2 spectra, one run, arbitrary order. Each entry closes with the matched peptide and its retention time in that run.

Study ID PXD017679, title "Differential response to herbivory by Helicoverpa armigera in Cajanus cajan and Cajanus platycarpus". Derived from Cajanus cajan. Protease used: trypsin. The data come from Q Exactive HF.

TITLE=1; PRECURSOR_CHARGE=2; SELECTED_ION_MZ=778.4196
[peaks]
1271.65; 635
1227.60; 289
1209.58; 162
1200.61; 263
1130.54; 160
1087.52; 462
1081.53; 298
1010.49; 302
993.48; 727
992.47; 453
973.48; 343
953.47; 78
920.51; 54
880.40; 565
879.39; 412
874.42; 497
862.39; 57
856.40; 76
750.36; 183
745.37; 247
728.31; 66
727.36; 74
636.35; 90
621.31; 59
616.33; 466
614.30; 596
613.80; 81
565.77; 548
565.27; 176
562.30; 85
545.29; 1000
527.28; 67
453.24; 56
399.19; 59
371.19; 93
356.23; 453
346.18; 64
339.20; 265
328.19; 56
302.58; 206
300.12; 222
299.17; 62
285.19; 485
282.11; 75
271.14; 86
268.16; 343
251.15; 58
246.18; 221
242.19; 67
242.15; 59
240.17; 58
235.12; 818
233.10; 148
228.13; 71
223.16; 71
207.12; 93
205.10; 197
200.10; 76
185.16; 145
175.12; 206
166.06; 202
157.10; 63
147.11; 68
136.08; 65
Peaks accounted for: 147.11 y1 | 228.13 internal LN | 246.18 y2 | 268.16 b2-NH3 | 282.11 internal PSD-H2O | 285.19 b2 | 299.17 internal ALN | 300.12 internal PSD | 339.20 b3-NH3 | 356.23 b3 | 399.19 internal PSDV | 527.28 y5-H2O | 545.29 y5 | 616.33 y6 | 727.36 y7-H2O | 745.37 y7 | 856.40 y8-H2O | 874.42 y8 | 973.48 y9 | 1087.52 y10 | 1200.61 y11 | 1271.65 y12
Candidates:
1. IK[+43.0058]ALNVEEAPSDVK	0.90
Retention time: 59.4 min

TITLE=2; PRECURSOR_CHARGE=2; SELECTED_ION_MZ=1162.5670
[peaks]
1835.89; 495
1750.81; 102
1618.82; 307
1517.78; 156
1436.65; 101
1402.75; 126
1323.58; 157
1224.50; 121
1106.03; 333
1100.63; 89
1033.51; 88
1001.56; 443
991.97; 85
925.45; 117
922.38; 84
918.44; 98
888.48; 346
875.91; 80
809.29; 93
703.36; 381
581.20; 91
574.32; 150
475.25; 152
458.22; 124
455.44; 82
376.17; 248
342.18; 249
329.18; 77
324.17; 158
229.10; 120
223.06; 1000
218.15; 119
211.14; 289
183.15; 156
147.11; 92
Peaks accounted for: 147.11 y1 | 183.15 a2 | 211.14 b2 | 218.15 y2 | 229.10 internal PM | 324.17 b3-H2O | 329.18 y3-H2O | 342.18 b3 | 376.17 internal PMF | 458.22 y4-NH3 | 475.25 y4 | 574.32 y5 | 703.36 y6 | 875.91 b15²⁺ | 888.48 y7 | 918.44 y16²⁺ | 922.38 b8 | 925.45 b16²⁺ | 991.97 y17²⁺ | 1001.56 y8 | 1100.63 y9 | 1106.03 y19²⁺ | 1224.50 b11 | 1323.58 b12 | 1402.75 y12 | 1436.65 b13 | 1517.78 y13 | 1618.82 y14 | 1750.81 b15 | 1835.89 y16
Candidates:
1. LPMFGC[+57.0215]TDSSQVLK[+57.0215]EVQEAK	0.90
Retention time: 83.0 min